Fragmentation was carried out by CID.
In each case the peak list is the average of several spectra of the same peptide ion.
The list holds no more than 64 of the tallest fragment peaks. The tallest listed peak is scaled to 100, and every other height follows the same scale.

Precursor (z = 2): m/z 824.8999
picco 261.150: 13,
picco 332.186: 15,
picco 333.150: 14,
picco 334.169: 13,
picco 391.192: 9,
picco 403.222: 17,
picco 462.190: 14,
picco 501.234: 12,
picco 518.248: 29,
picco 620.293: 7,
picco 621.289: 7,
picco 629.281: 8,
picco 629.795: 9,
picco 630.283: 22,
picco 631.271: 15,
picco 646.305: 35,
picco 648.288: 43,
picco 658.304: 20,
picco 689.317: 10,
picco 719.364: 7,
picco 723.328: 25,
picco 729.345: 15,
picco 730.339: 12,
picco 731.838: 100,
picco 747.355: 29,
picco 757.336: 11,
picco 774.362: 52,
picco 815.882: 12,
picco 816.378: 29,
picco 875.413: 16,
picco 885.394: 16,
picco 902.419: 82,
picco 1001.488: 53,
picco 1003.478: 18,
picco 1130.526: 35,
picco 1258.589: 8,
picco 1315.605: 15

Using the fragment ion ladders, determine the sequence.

Precursor (2+) at m/z 824.8999: neutral mass 1647.785 Da.

y series | from C-terminus | start H2O + H+ (19.018):
y2 261.150: +242.132 = a gap that could be E + L/I, or K + N
y3 332.186: +71.036 = A
y4 403.222: +71.036 = A
y5 518.248: +115.026 = D
y6 646.305: +128.057 = Q
y7 774.362: +128.057 = Q
y8 902.419: +128.057 = Q
y9 1001.488: +99.069 = V
y10 1130.526: +129.038 = E
y11 1258.589: +128.063 = Q
y12 1315.605: +57.016 = G
Last y -> MH+ (whole peptide): 333.19 = an open gap

Take a proton (1.007) as the start and read the b series from the N-terminus:
b ion 334.169: +333.162 = a gap that could be F + W
b ion 391.192: +57.023 = G
b ion 648.288: +257.096 = a gap that could be E + Q
b ion 747.355: +99.067 = V
b ion 875.413: +128.058 = Q

What the steps support is {333.162}GQEVQQQDAA{242.132}; they leave the rest open.

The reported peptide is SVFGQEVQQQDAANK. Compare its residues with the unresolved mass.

The gap of 333.162 is SVF, calculated 333.169.
The gap of 242.132 is NK, calculated 242.138.
The peptide's calculated mass is 1647.785 Da.

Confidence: 0.99
Peak identities: {"261.150": "y2", "332.186": "y3", "333.150": "int FGQ", "334.169": "b3", "391.192": "b4", "403.222": "y4", "462.190": "int FGQE", "501.234": "b5-H2O", "518.248": "y5", "620.293": "a6", "629.281": "y6-NH3", "629.795": "y11^2", "630.283": "b6-H2O", "646.305": "y6", "648.288": "b6", "658.304": "y12^2", "719.364": "a7", "723.328": "y13-NH3^2", "729.345": "b7-H2O", "730.339": "b7-H2O iso1", "731.838": "y13^2", "747.355": "b7", "757.336": "y7-NH3", "774.362": "y7", "815.882": "p-H2O^2", "816.378": "p-NH3^2", "875.413": "b8", "885.394": "y8-NH3", "902.419": "y8", "1001.488": "y9", "1130.526": "y10", "1258.589": "y11", "1315.605": "y12"}